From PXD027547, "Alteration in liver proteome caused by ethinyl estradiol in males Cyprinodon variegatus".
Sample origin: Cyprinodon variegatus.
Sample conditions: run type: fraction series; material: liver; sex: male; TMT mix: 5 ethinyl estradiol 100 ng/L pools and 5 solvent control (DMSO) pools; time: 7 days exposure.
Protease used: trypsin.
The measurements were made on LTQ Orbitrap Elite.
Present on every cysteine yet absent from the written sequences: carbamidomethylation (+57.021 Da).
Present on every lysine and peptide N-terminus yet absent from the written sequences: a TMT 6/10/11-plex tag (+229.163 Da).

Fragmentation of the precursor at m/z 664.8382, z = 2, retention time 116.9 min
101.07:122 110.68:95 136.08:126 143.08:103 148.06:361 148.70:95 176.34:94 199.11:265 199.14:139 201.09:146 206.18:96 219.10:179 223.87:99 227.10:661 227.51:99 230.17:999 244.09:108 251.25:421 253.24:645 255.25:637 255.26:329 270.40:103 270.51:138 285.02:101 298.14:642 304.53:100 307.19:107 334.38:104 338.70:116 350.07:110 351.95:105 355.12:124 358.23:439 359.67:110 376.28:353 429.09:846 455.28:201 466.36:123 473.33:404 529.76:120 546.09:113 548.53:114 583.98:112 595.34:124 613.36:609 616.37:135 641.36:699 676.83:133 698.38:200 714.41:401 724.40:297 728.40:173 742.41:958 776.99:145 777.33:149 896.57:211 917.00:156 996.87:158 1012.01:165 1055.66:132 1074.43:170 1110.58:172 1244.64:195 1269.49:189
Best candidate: AGPWTPEAAAE (confidence 99%)
PTMs: only the fixed ones | Elemental formula: C57[13C]4H90N13[15N]O19 | Theoretical neutral mass: 1327.6611 Da | Share of listed intensity explained: 38% | Measured neutral mass: 1327.662 Da | Residues the ladder does not order: A1-G2, P6-A9
Peak annotations: 148.06: y1 | 201.09: y2-H2O | 219.10: y2 | 230.17: cleaved tag | 298.14: internal PEA | 358.23: b2 | 455.28: b3 | 613.36: a4 | 641.36: b4 | 714.41: a5 | 724.40: b5-H2O | 742.41: b5 | 1110.58: b9